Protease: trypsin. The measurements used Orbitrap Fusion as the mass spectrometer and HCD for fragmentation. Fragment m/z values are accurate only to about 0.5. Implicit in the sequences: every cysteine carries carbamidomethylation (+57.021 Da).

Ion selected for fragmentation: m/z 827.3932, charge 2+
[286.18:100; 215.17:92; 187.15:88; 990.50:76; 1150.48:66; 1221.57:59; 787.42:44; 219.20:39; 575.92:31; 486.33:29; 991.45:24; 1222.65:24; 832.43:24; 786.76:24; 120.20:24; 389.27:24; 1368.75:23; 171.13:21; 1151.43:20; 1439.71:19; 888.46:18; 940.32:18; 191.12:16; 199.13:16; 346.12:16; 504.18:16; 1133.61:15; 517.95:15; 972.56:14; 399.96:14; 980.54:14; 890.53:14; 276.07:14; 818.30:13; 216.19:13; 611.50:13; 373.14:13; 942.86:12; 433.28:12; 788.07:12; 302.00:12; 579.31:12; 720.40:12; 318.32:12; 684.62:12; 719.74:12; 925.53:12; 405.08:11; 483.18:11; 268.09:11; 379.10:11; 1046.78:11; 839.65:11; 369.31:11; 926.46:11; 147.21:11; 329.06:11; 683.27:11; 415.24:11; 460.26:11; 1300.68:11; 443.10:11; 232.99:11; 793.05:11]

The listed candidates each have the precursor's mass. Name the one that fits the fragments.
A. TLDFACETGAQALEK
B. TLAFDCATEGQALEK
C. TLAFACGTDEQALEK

C: TLAFACGTDEQALEK.

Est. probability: 99%
Ions assigned: 120.20 (F immonium), 147.21 (y1), 187.15 (a2), 215.17 (b2), 268.09 (b3-H2O), 276.07 (y2), 286.18 (b3), 389.27 (y3), 415.24 (b4-H2O), 433.28 (b4), 460.26 (y4), 486.33 (b5-H2O), 504.18 (b5), 575.92 (y10++), 611.50 (y11++), 720.40 (y13++), 818.30 (prec-H2O++), 832.43 (y7), 990.50 (y9), 991.45 (y9 isotope), 1150.48 (y10), 1151.43 (y10 isotope), 1221.57 (y11), 1222.65 (y11 isotope), 1368.75 (y12), 1439.71 (y13)